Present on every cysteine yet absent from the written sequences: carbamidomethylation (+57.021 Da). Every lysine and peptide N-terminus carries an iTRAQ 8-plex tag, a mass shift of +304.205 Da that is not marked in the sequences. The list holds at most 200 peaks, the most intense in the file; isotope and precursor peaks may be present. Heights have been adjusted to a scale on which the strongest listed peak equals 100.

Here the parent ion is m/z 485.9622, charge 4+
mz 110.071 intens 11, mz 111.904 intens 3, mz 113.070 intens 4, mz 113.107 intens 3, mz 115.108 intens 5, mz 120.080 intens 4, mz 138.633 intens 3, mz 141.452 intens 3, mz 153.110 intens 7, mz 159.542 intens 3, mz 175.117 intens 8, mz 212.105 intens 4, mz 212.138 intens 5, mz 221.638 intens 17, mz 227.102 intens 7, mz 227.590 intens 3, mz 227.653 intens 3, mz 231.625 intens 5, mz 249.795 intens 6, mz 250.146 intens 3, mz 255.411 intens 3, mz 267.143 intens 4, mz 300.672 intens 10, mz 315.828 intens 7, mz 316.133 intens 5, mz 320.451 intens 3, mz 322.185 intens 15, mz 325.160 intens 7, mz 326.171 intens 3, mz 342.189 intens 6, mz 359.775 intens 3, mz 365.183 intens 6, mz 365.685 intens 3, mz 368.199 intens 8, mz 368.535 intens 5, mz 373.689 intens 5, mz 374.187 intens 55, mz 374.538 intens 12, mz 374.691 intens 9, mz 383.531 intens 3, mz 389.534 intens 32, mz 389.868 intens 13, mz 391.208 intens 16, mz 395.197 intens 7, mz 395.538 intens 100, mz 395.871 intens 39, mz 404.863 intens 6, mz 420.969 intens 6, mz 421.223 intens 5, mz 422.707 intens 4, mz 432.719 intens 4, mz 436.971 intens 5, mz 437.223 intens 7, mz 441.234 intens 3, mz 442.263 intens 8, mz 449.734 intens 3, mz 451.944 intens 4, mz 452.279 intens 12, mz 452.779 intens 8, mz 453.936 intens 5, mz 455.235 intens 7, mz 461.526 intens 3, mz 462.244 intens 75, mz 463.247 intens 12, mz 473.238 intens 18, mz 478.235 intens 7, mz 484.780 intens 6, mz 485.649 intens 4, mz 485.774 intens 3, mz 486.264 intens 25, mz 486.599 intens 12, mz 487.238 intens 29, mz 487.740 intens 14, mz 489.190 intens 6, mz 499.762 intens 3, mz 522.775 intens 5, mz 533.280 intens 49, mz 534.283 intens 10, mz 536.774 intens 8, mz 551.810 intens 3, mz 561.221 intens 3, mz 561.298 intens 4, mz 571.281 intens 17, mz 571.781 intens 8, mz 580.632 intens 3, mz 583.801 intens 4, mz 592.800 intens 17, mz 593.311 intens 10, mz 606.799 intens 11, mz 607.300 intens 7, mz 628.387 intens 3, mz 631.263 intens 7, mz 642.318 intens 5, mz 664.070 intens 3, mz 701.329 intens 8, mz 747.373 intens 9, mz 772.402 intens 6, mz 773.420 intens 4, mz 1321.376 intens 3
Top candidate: HGTM(ox)PEVS(ph)AAAS(ph)FR, probability 0.98
Calculated monoisotopic mass: 1939.8207 Da
Precursor error: -0.5 ppm
Source protein: Nitrate/nitrite transporter (PTTT1_LOCUS48196, A0A8J9X9F9)
Assignments:
175.12	y1
322.19	y2
489.19	y3
631.26	y5
316.13	y5²⁺
442.26	b1
221.64	b1²⁺
250.15	b2²⁺
300.67	b3²⁺
747.37	b4
374.19	b4²⁺
422.71	b5²⁺
536.77	b7²⁺
391.21	y3-H3PO4
462.24	y4-H3PO4
231.63	y4-H3PO4²⁺
533.28	y5-H3PO4
267.14	y5-H3PO4²⁺
365.18	b4-H2O²⁺
478.24	b6-H2O²⁺
571.28	b8-H3PO4²⁺
606.80	b9-H3PO4²⁺
642.32	b10-H3PO4²⁺
227.10	internal PE
326.17	internal PEV
110.07	Imm-H
113.11	reporter ion
115.11	reporter ion
365.69	b4-H2O²⁺ iso1
374.69	b4²⁺ iso1
463.25	y4-H3PO4 iso1
534.28	y5-H3PO4 iso1
571.78	b8-H3PO4²⁺ iso1
607.30	b9-H3PO4²⁺ iso1

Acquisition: Species of origin: Phaeodactylum tricornutum. Recorded for this sample: material: cells. Cleaved with trypsin. The spectra were recorded on LTQ Orbitrap Velos.